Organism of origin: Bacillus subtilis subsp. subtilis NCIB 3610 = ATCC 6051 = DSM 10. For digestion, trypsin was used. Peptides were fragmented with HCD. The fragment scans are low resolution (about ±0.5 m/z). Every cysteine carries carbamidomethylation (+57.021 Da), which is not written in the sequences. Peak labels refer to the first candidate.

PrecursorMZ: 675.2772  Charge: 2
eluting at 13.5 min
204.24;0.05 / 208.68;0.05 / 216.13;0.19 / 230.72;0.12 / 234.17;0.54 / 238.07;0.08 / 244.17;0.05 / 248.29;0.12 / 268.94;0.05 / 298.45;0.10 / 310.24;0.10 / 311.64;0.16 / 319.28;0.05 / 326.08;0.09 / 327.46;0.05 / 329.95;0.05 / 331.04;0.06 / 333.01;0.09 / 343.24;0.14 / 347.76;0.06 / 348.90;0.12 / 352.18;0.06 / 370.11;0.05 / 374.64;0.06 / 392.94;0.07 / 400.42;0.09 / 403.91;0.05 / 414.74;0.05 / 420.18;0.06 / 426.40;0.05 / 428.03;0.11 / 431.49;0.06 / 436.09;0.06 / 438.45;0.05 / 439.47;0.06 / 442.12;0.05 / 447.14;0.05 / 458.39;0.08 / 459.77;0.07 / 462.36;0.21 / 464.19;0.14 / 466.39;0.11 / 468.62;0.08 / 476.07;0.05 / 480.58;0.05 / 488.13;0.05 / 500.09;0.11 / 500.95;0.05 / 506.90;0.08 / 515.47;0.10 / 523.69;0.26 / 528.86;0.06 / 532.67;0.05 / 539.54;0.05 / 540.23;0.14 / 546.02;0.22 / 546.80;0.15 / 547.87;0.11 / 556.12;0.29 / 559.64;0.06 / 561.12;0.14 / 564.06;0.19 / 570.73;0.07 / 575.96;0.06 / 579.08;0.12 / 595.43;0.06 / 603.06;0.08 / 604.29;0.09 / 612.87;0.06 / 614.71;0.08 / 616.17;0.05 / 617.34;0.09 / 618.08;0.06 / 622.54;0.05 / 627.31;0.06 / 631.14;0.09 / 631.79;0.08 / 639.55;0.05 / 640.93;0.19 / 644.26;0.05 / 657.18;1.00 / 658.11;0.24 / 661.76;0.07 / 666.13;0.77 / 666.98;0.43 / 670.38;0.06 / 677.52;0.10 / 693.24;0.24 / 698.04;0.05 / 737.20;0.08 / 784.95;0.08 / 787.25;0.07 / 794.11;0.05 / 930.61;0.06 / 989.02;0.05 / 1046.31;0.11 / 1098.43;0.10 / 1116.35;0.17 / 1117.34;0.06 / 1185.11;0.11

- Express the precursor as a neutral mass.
  The calculation (m/z − 1.00728) × 2 returns 1348.540 Da.

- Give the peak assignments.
    234.17 y2
  420.18 y4
  564.06 y6
  693.24 y7
  466.39 y9++
  1046.31 y10
  523.69 y10++
  556.12 b5
  657.18 b6
  1116.35 b11
  216.13 y2-H2O
  1098.43 b11-H2O
  666.13 precursor-H2O++
  658.11 b6 isotope
  1117.34 b11 isotope

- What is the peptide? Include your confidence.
  SSEDHTEGSADSK, 0.99

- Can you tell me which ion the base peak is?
  What appears at m/z 657.18 is b6, namely the first 6 residues (SSEDHT), charge 1+.